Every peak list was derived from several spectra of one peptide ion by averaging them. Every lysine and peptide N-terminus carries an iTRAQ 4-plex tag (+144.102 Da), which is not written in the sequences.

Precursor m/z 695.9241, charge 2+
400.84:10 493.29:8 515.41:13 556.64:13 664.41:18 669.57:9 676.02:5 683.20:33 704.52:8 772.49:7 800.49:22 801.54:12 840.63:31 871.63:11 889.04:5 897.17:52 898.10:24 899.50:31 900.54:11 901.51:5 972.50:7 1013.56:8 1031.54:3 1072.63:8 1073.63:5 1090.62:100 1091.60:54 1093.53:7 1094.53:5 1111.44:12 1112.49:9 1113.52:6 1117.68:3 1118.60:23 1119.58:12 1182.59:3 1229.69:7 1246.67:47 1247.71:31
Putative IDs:
1. RPFAAIVGGSK (firm, 99%)
PTMs: only the fixed ones; Calculated monoisotopic mass: 1389.8336 Da; Bonds covered: 5 of 10; Order not fixed by the main ion series: P2-A5, S10-K11
Peaks accounted for: 400.84 -> b6++ | 669.57 -> b5-H2O | 704.52 -> y6 | 772.49 -> a6 | 800.49 -> b6 | 801.54 -> b6 isotope | 871.63 -> a7 | 899.50 -> b7 | 900.54 -> b7 isotope | 1013.56 -> b9 | 1090.62 -> y10 | 1091.60 -> y10 isotope

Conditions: Material from Arabidopsis thaliana was analysed. Fragmentation was done with CID. MS2 resolution: low (0.5 m/z tolerance).